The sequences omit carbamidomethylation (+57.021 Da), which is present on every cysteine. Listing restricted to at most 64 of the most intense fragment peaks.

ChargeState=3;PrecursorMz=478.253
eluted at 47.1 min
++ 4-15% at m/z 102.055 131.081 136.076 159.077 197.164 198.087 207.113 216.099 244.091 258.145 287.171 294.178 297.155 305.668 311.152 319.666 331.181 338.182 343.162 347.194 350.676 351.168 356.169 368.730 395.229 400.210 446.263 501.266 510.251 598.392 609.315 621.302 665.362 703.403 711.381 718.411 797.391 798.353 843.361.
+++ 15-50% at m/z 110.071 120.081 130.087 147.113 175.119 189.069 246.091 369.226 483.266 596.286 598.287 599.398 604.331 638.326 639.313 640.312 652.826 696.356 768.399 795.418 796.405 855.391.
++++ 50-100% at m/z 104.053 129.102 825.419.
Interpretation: KISGDHVSVDTFK
Conf.: 0.50
Other candidates: KLSGDHVSVDTFK (0.50)
Mass alone cannot separate the I and L versions.
Observed mass: 1431.737 Da
What each peak is (best match): 110.071 [imm H], 120.081 [imm F], 129.102 [y1-H2O+], 130.087 [y1-NH3+], 147.113 [y1+], 258.145 [int. ISG], 294.178 [y2+], 311.152 [b6-NH3++], 319.666 [b6++], 395.229 [y3+], 501.266 [b5+], 510.251 [y4+], 596.286 [y11++], 621.302 [b6-NH3+], 638.326 [b6+], 652.826 [y12++], 696.356 [y6+], 795.418 [y7+]
Likely interfering peptide: MGGLDNPPR/2 at m/z 478.74, with 175.119 [y1+], 189.069 [b2+], 246.091 [b3+], 369.226 [y3+], 483.266 [y4+], 711.381 [y6+], 768.399 [y7+], 825.419 [y8+]

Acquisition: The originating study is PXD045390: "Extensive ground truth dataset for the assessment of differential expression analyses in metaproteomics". The digest was prepared with trypsin. Instrument used: Orbitrap Exploris 480. Fragmentation used: HCD.